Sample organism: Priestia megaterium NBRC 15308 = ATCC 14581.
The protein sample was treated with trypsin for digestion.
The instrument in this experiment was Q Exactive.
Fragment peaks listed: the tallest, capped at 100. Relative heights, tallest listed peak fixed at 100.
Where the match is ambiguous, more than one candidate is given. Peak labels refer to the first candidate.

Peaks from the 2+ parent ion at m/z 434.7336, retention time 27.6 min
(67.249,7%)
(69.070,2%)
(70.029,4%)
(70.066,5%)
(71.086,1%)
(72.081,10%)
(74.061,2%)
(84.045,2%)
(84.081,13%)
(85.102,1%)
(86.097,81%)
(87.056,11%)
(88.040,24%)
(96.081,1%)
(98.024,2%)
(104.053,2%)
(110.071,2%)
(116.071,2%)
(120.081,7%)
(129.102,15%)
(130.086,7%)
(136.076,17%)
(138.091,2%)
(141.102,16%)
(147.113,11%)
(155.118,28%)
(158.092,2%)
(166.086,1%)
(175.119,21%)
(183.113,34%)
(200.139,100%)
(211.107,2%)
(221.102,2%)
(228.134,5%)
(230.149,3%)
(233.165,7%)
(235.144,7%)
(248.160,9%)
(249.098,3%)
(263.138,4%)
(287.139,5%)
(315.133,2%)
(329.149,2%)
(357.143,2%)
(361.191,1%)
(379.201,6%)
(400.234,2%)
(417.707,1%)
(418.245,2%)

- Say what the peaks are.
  {"72.081": "imm(V)", "74.061": "imm(T)", "84.081": "imm(K-NH3)", "86.097": "imm(L/I)", "87.056": "a1", "104.053": "imm(M)", "129.102": "y1-H2O", "130.086": "y1-NH3", "136.076": "imm(Y)", "147.113": "y1", "200.139": "a2", "211.107": "b2-NH3", "228.134": "b2", "230.149": "y2-H2O", "235.144": "int(YV-CO)", "248.160": "y2", "263.138": "int(YV)", "361.191": "y3-H2O", "379.201": "y3"}

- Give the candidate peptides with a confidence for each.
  {"NIYVMTK": "high"}

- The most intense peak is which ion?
  The ion a2 gives the peak at m/z 200.139; it corresponds to the first 2 residues (NI), charge 1+, minus CO.

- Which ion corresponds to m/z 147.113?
  At m/z 147.113: y1, corresponding to the last residue (K), charge 1+.

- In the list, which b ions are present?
  b2.